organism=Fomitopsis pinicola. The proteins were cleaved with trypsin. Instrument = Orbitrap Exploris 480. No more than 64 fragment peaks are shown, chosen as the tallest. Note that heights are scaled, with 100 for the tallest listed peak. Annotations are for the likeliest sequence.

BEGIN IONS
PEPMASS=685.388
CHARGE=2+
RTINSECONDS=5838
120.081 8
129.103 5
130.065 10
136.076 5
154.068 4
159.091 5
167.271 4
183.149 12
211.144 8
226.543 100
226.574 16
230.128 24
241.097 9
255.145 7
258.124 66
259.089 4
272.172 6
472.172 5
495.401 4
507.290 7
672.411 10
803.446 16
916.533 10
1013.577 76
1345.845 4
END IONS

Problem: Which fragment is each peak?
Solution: 272.172 y2; 672.411 y6; 803.446 y7; 916.533 y8; 1013.577 y9; 507.290 y9++; 258.124 b2; 255.145 y2-NH3; 230.128 a2; 183.149 internal-PL-CO; 211.144 internal-PL; 159.091 imm W

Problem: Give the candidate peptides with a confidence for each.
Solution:
  WAVPLMSSLLPR - 0.99

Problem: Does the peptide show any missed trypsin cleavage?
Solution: No, none.

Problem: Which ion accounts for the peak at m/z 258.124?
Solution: m/z 258.124 = b2; the first 2 residues (WA), charge 1+.

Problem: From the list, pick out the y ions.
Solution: y2, y6, y7, y8 and y9.